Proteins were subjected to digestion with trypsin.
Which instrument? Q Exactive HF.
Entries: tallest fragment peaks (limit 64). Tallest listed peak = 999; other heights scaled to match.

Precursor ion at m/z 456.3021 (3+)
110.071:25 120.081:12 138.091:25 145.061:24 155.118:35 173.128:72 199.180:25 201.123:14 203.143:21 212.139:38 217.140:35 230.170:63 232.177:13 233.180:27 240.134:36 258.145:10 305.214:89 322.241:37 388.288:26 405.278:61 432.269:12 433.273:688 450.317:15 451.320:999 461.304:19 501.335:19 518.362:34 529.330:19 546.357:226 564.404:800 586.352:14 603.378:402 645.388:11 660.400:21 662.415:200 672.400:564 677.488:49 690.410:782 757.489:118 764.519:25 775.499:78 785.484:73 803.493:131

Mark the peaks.
ion	m/z
y_1 +K[+304.2071]	451.320
y_2 +L	564.404
y_3 +I	677.488
y_4 +S	764.519
b_1 +[+304.2071]-Q	433.273
b_2 +L	546.357
b_3 +G	603.378
b_4 +S	690.410
b_5 +I	803.493
b_2-NH3	529.330
b_3-NH3	586.352
b_4-H2O	672.400
b_5-H2O	785.484
a_1	405.278
a_2	518.362
a_4	662.415
a_5	775.499
internal GS	145.061
internal SI-CO	173.128
internal SI	201.123
internal LGS-H2O	240.134
internal LGS	258.145
tag ion	305.214

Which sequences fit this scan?
[+304.2071]-QLGSILK[+304.2071]
Conf.: near certain
Alternatives: none

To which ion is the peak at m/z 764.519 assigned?
Peak at m/z 764.519, assigned y_4: the last 4 residues (SILK), charge 1+.

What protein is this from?
Exportin-1 (Xpo1, Q80U96), residues 687 to 693 (other genes whose proteins hold it: 1).

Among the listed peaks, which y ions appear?
y1, y2, y3 and y4.